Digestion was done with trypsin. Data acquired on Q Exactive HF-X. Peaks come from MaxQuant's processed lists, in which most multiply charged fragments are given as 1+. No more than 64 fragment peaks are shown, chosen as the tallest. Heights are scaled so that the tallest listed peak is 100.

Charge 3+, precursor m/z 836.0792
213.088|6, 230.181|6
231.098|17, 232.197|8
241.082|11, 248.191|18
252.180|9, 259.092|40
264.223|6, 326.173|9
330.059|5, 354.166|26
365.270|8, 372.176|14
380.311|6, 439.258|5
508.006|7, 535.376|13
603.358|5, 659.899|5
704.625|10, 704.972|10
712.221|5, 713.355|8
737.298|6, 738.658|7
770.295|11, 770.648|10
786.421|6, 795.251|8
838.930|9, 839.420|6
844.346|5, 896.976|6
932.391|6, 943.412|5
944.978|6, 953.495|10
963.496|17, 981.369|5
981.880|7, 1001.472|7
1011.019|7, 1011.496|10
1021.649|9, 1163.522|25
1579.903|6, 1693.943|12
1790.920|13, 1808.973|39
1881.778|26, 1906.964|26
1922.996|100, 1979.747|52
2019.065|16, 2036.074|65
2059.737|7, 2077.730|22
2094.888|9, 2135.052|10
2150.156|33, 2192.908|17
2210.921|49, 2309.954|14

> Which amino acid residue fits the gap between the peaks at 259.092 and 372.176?
A gap of 113.084 fits leucine or isoleucine (L/I), residue mass 113.084.

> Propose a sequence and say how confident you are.
EELLDDNNFIS[Phospho]DK[Label:2H(4)]ESGVHK[Label:2H(4)]PK[Label:2H(4)] [0.85] or EELLDDNNFISDK[Label:2H(4)]ES[Phospho]GVHK[Label:2H(4)]PK[Label:2H(4)] [0.10]
Localization is not certain.

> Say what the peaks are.
- y2-H2O, 230.181
- a2, 231.098
- b2-H2O, 241.082
- y2, 248.191
- b2, 259.092
- b3-H2O, 354.166
- b3, 372.176
- y3, 380.311
- y11-H3PO4++, 603.358
- y12-H3PO4++, 659.899
- b8, 943.412
- y16-H2O++, 944.978
- y17++, 1011.496
- y9, 1021.649
- y14-H3PO4, 1579.903
- y15-H3PO4, 1693.943
- y16-H3PO4, 1808.973
- y16, 1906.964
- y18, 2135.052
- y19-H3PO4, 2150.156

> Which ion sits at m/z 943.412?
m/z 943.412 corresponds to b8, i.e. the first 8 residues (EELLDDNN), charge 1+.

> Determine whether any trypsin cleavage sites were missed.
No missed cleavages.

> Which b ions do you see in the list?
b2, b3 and b8.

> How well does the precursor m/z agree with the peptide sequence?
The m/z should be 836.0799 in theory, so the error is -0.8 ppm.